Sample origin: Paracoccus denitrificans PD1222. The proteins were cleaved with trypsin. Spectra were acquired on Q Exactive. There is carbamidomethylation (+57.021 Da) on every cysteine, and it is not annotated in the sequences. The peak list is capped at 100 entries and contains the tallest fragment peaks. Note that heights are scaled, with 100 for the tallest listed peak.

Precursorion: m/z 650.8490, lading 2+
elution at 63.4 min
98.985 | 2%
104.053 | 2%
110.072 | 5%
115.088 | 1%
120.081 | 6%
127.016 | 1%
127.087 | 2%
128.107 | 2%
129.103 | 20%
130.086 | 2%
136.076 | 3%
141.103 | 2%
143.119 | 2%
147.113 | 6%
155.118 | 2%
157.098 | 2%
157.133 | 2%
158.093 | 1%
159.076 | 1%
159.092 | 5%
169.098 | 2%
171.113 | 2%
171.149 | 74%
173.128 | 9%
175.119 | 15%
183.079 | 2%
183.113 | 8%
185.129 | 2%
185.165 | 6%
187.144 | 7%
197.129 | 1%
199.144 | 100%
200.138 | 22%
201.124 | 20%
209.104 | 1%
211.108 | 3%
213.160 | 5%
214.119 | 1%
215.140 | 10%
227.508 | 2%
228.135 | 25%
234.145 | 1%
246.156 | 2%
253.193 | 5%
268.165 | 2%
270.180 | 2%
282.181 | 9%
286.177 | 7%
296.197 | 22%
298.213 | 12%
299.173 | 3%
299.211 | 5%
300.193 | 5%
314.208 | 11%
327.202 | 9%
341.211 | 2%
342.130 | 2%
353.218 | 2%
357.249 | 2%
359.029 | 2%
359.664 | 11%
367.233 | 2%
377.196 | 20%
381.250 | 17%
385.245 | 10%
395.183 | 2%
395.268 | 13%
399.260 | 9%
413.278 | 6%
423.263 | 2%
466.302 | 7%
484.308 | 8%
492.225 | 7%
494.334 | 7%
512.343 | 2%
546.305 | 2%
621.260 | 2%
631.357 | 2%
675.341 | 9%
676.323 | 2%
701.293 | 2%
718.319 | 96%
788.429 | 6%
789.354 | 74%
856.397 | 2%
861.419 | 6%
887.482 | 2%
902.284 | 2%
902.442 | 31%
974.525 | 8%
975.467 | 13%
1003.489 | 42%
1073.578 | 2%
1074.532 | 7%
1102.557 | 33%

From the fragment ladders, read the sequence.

The uncharged mass of the precursor at m/z 650.8490 (2+) is 1299.683 Da.

y ladder as read from the C-terminus, with water plus a proton (19.018) as the base:
y1 175.119: +156.101 = R
y2 246.156: +71.037 = A
y3 377.196: +131.040 = M
y4 492.225: +115.029 = D
y5 621.260: +129.035 = E
y6 718.319: +97.059 = P
y7 789.354: +71.035 = A
y8 902.442: +113.088 = L/I
y9 1003.489: +101.047 = T
y10 1102.557: +99.068 = V
Remaining mass between the last y ion and MH+: 198.13 = tentatively V + V

b series | from N-terminus | start H+ (1.007):
b2 199.144: +198.137 = tentatively V + V
b3 298.213: +99.069 = V
b4 399.260: +101.047 = T
b5 512.343: +113.083 = L/I

So far the sequence reads <gap 198.137>VTLAPEDMAR, with masses in place of the unread parts. Mass does not tell L from I, so L stands for either.

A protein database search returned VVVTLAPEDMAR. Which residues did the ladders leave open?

VV accounts for the 198.137 gap (calc. 198.137).
Its calculated mass is 1299.686 Da, and the precursor gives 1299.683.

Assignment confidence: 99%
Fragment matches: imm(M) (104.053) | int(AP-CO) (141.103) | int(LA-CO) (157.133) | y1-NH3 (158.093) | int(AP) (169.098) | a2 (171.149) | int(VT-CO) (173.128) | y1 (175.119) | int(VT-H2O) (183.113) | int(LA) (185.129) | int(TL-CO) (187.144) | int(TL-H2O) (197.129) | b2 (199.144) | int(VT) (201.124) | int(TL) (215.140) | y2 (246.156) | int(TLA-H2O) (268.165) | int(LAP) (282.181) | int(TLA) (286.177) | int(VTL-H2O) (296.197) | b3 (298.213) | int(VVT) (300.193) | int(VTL) (314.208) | int(PED) (342.130) | y6++ (359.664) | y3 (377.196) | b4-H2O (381.250) | int(VTLA) (385.245) | y7++ (395.183) | b4 (399.260) | int(VVTL) (413.278) | y4 (492.225) | b5-H2O (494.334) | b5 (512.343) | y5 (621.260) | y6-NH3 (701.293) | y6 (718.319) | y7 (789.354) | y8 (902.442) | y9 (1003.489) | y10 (1102.557)